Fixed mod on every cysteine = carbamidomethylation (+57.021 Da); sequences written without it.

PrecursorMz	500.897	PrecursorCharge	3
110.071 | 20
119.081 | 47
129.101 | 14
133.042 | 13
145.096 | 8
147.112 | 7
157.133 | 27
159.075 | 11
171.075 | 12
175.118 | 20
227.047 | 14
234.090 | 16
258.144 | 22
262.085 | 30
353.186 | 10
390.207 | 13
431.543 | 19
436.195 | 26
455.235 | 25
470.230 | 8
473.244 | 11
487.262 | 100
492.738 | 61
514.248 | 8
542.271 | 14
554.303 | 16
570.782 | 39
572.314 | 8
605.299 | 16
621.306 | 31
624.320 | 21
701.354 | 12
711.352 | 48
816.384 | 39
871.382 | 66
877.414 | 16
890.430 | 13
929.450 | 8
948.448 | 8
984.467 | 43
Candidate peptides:
* CEALHGDISQSQR: 0.90
PTMs: only the fixed ones
Elemental formula: C59H97N21O23S
Calculated monoisotopic mass: 1499.6787 Da
Bond coverage: 5 of 12
Measured neutral mass: 1499.669 Da
Order not shown by the fragments: C1-L4, G6-I8, S9-Q10, S11-Q12
Ions assigned:
ion	m/z
y1	175.118
y3	390.207
y5	605.299
y8	890.430
y9++	514.248
y6-NH3	701.354
y7-NH3	816.384
a1	133.042
a2	262.085
immonium H	110.071
Looks chimeric with: TCTGVLCSHPQSR (3+), giving y4 487.262, y5 624.320, y6 711.352, y7 871.382, y8 984.467

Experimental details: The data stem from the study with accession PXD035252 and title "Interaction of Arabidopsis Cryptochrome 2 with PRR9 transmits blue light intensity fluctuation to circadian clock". The biological material was derived from Arabidopsis thaliana. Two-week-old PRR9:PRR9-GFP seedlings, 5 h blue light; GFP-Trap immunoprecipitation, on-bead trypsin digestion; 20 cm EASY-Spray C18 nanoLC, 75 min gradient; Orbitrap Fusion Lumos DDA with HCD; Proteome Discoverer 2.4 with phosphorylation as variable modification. The sample: genotype: PRR9:PRR9-GFP transgenic; material: seedlings; treatment: blue light 40 µmol m-2 s-1; time: 5 h blue light from ZT0 (ZT5); medium: MS medium with 3% sucrose; extract: GFP-Trap immunoprecipitation of PRR9-GFP, on-bead trypsin digest. Digested with trypsin. Instrument and fragmentation method: Orbitrap Fusion Lumos, HCD.